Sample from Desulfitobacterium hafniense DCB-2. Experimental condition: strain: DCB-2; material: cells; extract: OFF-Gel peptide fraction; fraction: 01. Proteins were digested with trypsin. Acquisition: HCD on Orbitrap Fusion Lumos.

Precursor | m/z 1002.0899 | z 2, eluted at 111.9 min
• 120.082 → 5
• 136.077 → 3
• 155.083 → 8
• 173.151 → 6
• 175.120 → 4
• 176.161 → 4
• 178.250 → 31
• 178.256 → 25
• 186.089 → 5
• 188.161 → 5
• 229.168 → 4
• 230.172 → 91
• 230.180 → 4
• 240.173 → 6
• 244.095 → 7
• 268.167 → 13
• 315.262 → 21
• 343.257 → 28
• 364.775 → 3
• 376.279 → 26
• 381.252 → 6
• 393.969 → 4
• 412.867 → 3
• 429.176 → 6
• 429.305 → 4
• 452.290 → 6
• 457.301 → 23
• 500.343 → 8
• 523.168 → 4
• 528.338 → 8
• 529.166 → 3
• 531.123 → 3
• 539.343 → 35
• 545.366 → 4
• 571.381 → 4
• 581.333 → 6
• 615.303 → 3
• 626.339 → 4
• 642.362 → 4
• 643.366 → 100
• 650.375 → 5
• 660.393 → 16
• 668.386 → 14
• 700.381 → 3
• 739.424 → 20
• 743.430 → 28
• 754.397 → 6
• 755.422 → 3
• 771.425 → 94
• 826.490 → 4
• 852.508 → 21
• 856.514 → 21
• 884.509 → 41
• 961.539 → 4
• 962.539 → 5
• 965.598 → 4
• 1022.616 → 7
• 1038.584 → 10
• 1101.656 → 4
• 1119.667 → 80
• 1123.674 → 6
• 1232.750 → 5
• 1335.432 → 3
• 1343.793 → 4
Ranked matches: {"(tmt)-LNADQIPGILAEYK(tmt)": 0.99}
PTMs: a TMT 6/10/11-plex tag on the N-terminus and a TMT 6/10/11-plex tag on K14; Formula: C86[13C]8H153N19[15N]2O26; Precursor mass error: +7.4 ppm; Protein's organism: Desulfitobacterium hafniense; Order taken from the database: none
Ions assigned: 376.279 y1, 539.343 y2, 668.386 y3, 739.424 y4, 852.508 y5, 965.598 y6, 1022.616 y7, 1119.667 y8, 1232.750 y9, 343.257 b1, 457.301 b2, 528.338 b3, 643.366 b4, 771.425 b5, 884.509 b6, 1038.584 b8, 650.375 y3-H2O, 1101.656 y8-H2O, 1343.793 y10-NH3, 626.339 b4-NH3, 754.397 b5-NH3, 315.262 a1, 429.305 a2, 500.343 a3, 743.430 a5, 856.514 a6, 155.083 int(PG), 186.089 int(NA), 244.095 int(DQ), 268.167 int(IPG), 381.252 int(IPGI), 429.176 int(NADQ), 452.290 int(PGILA), 581.333 int(PGILAE), 136.077 Imm-Y, 230.172 cleaved tag